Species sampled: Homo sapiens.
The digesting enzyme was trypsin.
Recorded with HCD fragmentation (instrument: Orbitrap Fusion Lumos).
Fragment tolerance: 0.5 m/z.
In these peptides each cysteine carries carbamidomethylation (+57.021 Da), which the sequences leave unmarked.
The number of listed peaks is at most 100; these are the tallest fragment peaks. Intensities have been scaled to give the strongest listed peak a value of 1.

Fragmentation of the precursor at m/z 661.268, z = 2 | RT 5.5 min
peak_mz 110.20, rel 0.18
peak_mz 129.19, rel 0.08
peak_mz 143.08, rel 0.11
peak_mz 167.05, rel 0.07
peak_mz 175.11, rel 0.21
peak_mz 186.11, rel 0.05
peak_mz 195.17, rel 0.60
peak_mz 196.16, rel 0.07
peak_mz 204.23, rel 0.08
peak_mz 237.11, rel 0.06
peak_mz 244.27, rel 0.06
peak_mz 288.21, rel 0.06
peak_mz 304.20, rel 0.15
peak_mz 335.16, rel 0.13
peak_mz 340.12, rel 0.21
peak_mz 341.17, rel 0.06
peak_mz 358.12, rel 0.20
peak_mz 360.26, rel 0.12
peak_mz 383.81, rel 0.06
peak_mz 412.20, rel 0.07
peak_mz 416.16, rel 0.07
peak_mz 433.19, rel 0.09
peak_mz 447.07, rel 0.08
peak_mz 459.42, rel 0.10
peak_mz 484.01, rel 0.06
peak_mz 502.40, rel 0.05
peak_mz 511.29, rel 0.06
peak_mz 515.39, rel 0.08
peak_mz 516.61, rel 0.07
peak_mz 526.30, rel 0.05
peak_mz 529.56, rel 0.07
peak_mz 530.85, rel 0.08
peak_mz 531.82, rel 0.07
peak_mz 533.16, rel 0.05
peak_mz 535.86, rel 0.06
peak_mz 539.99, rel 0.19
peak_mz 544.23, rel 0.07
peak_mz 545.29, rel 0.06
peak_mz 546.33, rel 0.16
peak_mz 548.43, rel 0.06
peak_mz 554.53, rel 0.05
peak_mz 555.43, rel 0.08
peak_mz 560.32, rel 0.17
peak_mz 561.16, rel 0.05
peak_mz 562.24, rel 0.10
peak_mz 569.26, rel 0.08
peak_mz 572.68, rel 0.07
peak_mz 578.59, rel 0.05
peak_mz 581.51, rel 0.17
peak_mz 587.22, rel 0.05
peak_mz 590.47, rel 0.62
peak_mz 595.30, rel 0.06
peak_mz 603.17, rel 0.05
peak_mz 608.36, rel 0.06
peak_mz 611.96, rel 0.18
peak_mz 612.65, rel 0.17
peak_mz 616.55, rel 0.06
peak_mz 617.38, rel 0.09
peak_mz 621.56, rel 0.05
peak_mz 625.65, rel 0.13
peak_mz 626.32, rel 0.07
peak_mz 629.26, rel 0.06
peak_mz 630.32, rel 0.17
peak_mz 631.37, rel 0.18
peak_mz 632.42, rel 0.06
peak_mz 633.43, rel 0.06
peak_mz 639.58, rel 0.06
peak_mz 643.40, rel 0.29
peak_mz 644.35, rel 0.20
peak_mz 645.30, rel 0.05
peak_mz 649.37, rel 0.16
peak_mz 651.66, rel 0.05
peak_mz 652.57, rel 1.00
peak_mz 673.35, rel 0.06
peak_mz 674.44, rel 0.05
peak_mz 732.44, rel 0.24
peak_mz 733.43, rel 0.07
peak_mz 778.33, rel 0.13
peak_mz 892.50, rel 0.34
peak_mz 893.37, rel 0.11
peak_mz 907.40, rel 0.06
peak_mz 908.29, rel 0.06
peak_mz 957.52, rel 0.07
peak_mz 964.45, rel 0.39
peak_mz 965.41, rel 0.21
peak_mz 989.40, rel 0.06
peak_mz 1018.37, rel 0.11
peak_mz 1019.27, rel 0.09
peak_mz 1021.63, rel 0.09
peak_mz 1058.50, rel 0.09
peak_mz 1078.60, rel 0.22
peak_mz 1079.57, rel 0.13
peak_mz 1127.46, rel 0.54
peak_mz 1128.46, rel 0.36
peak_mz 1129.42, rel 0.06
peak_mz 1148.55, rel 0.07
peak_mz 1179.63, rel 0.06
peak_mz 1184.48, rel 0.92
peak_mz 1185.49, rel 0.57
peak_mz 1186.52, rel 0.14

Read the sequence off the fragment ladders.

Precursor neutral mass is 1320.521 Da (m/z 661.268, charge state 2+).

y ladder, starting at 19.018 for water plus a proton, read from the C-terminus:
y1 175.11: +156.09 = R
y2 304.20: +129.09 = E
y3 433.19: +128.99 = E
y4 562.24: +129.05 = E
y5 649.37: +87.13 = S
y6 778.33: +128.96 = E
y7 907.40: +129.07 = E
y8 964.45: +57.05 = G
y9 1127.46: +163.01 = Y
y10 1184.48: +57.02 = G
Step from the last y ion to MH+: 137.05 = H

b series, read from the N-terminus, beginning at a proton (1.007):
b2 195.17: +194.16 = maybe G + H, or P + P; order not shown
b3 358.12: +162.95 = Y
b? 673.35: +315.23 = maybe E + W; order not shown
b? 1018.37: +345.02 = residues not identified by this step
From the last b ion up to MH+ less water: 285.15 = maybe E + R, or V + W; order not shown

Sequence matched: HGYGEESEEER (theoretical mass 1320.522 Da).

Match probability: 0.99
Peak labels:
ion	m/z
a2	167.05
y1	175.11
b2	195.17
y2	304.20
b3-H2O	340.12
b3	358.12
y3-NH3	416.16
y3	433.19
b5-H2O	526.30
y4	562.24
y5	649.37
p-H2O++	652.57
b6	673.35
y6	778.33
y7	907.40
y8	964.45
y8 isotope	965.41
b9	1018.37
y9	1127.46
y9 isotope	1128.46
y10	1184.48
y10 isotope	1185.49